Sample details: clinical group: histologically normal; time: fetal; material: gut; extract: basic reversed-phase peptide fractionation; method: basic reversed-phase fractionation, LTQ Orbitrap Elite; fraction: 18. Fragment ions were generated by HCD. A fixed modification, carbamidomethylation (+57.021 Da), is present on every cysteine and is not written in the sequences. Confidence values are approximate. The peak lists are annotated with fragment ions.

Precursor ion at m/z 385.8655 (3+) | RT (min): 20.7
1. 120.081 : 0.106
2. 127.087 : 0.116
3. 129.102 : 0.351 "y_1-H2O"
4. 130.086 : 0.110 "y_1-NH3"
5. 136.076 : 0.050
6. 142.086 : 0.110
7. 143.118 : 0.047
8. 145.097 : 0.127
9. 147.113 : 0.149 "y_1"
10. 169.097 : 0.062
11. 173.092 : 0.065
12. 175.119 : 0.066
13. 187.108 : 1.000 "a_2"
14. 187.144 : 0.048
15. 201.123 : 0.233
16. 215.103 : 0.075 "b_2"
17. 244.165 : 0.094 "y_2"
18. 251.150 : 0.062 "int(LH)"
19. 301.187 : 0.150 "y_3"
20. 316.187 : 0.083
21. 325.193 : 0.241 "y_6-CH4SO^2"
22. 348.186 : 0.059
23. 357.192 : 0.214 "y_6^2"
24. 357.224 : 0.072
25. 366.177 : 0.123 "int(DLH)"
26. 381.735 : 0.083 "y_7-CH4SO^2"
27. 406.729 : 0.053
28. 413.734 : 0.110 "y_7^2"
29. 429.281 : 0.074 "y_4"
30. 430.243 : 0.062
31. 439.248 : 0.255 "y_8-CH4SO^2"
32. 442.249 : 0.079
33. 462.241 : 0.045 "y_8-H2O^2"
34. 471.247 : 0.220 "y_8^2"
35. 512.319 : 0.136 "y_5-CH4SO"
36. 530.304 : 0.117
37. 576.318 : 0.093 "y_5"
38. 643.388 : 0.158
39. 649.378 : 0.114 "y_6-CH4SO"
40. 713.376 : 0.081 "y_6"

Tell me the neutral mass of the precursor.
1154.575 Da; that is (m/z − 1.00728) times 3.

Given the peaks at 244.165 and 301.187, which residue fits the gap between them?
Observed difference: 57.022. Matching residue: glycine (G). Residue mass: 57.021.

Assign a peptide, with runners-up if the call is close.
DVDLHM[Oxidation]KGPK - 99%